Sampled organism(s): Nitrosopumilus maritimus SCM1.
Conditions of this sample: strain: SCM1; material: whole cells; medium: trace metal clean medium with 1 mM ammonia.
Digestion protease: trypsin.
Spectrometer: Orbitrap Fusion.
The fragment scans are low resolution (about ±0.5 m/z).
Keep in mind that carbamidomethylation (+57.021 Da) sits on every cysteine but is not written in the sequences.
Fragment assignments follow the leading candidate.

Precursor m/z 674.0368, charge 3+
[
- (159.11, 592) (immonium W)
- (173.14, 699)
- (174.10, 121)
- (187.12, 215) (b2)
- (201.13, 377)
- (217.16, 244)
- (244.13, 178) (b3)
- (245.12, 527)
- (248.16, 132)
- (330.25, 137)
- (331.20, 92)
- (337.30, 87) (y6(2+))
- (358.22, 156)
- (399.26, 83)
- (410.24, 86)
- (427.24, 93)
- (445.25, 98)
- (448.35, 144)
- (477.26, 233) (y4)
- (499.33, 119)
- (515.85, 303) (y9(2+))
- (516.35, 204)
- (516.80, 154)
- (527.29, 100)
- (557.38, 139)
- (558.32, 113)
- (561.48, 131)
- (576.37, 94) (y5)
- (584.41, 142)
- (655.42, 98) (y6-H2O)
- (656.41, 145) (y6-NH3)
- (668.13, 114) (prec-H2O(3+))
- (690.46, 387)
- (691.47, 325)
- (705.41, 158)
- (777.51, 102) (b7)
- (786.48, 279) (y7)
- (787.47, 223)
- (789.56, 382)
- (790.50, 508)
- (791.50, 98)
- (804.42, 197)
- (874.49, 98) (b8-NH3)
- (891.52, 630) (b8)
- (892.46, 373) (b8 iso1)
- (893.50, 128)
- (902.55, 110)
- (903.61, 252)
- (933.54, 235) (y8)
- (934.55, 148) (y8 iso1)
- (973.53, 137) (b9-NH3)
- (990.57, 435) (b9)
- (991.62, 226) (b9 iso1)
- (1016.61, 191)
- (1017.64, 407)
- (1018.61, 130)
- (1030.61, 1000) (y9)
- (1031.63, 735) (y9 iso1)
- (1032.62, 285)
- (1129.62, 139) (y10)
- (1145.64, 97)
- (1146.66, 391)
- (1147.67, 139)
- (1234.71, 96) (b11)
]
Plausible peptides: {"SVGYKLENVPFIPVSGWK": "99%"}
Formula: C97H146N22O25; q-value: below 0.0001; Source protein: Elongation factor 1-alpha (tuf, A9A3J8); Location: 178-195; Taxon: Nitrosopumilus maritimus; Measured neutral mass: 2019.089 Da